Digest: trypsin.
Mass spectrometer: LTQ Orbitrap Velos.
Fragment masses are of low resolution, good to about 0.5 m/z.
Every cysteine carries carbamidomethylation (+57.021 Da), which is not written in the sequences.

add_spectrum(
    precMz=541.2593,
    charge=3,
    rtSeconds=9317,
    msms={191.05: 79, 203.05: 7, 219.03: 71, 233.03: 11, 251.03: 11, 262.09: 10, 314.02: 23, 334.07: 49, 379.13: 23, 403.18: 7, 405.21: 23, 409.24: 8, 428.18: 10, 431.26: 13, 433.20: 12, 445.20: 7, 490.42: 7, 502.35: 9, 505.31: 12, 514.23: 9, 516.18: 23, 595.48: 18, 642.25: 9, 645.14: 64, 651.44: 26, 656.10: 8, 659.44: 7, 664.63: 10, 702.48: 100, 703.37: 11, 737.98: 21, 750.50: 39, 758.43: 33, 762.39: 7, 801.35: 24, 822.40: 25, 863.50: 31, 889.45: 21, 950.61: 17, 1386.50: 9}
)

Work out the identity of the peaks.
m/z 191.05: a2
m/z 219.03: b2
m/z 334.07: b3
m/z 379.13: y3
m/z 405.21: a4
m/z 433.20: b4
m/z 445.20: y7²⁺
m/z 516.18: y4
m/z 595.48: y9²⁺
m/z 642.25: b11-NH3²⁺ or b11-H2O²⁺
m/z 645.14: y5 or y10²⁺
m/z 702.48: y11²⁺
m/z 737.98: y12²⁺
m/z 758.43: y6
m/z 889.45: y7

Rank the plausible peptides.
FADVNWMIEHGFR
Conf.: very strong, 99%
Alternatives: none

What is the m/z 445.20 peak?
mz=445.20; ion=y7²⁺; description=the last 7 residues (MIEHGFR), charge 2+

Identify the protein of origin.
cystathionine beta-synthase (CGC21_3815, A0A504XT71), residues 316 to 328; the same sequence is also encoded elsewhere (other genes: 2).